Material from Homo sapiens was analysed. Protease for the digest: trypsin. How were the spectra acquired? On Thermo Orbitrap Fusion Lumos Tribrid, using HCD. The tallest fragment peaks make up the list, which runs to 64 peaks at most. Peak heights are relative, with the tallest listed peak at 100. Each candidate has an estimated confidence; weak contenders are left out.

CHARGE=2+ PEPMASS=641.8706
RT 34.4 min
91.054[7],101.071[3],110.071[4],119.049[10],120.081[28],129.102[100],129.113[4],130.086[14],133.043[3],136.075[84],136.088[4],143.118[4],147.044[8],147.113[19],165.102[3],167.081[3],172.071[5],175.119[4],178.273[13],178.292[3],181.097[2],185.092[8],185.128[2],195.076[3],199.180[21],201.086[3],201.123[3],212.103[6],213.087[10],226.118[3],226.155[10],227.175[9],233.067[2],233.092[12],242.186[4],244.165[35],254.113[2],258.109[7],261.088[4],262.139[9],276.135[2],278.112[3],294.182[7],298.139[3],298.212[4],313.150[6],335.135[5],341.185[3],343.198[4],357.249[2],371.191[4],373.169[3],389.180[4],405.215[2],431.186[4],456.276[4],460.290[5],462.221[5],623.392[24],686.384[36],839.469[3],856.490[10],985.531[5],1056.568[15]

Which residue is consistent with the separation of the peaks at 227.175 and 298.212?
Here the gap is 71.037, a match for alanine (A) with its residue mass of 71.037.

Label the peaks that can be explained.
175.12 -> y1 | 460.29 -> y4 | 686.38 -> y6 | 856.49 -> y8 | 985.53 -> y9 | 1056.57 -> y10 | 227.18 -> b2 | 298.21 -> b3 | 839.47 -> y8-NH3 | 199.18 -> a2 | 129.11 -> imm(R)

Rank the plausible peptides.
IIAEGIPEALTR
Chance of being right: 99%
Alternatives: nothing close

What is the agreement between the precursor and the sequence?
The error is -2.0 ppm, given a calculated m/z of 641.8719.

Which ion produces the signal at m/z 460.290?
For m/z 460.290, the assignment is y4: the last 4 residues (ALTR), charge 1+.

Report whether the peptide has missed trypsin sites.
The peptide contains none.

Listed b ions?
b2 and b3.